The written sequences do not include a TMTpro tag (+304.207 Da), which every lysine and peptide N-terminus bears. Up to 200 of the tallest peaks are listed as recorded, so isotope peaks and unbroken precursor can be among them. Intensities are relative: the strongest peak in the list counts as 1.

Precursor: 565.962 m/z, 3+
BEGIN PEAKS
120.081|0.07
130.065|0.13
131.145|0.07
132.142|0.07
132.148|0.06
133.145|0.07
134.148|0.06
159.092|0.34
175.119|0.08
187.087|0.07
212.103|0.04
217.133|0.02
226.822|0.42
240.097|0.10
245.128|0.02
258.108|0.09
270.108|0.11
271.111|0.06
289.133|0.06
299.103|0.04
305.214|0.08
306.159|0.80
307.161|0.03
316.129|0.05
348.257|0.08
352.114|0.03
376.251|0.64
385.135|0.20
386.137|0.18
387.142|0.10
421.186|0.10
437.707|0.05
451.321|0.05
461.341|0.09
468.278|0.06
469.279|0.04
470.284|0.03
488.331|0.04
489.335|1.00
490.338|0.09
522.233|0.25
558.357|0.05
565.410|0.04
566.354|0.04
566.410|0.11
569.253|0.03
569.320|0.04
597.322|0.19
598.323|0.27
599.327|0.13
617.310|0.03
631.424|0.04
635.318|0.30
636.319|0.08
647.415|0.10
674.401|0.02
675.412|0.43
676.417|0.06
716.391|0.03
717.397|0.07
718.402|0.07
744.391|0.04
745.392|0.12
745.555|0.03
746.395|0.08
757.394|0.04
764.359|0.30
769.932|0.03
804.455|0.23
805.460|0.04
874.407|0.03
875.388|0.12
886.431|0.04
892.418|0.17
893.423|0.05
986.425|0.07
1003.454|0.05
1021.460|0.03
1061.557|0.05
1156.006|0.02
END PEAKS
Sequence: AIWEQELTDMR [99%]
Chemical formula: C68[13C]7H119N17[15N]2O23S; Theoretical neutral mass: 1694.8622 Da; Matched intensity: 66%; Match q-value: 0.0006; Measured neutral mass: 1694.864 Da
Peaks accounted for: y1 (175.119), y2 (306.159), y3 (421.186), y4 (522.233), y5 (635.318), y6 (764.359), y7 (892.418), y8 (1021.460), b1 (376.251), b2 (489.335), b3 (675.412), b4 (804.455), b6 (1061.557), y2-NH3 (289.133), y5-H2O (617.310), y7-H2O (874.407), y7-NH3 (875.388), y7-H2O²⁺ (437.707), y8-H2O (1003.454), a1 (348.257), a2 (461.341), a3 (647.415), internal EQ-H2O (240.097), internal EQ (258.108), internal WE (316.129), Imm-W (159.092), intact tag (305.214), tag reporter (131.145), tag reporter (132.142), tag reporter (132.148), tag reporter (133.145), tag reporter (134.148), y2 M+1 (307.161), b2 M+1 (490.338), y5 M+1 (636.319), b3 M+1 (676.417), b4 M+1 (805.460), y7 M+1 (893.423)

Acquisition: The digest was prepared with trypsin. Note that the instrument was Orbitrap Fusion Lumos.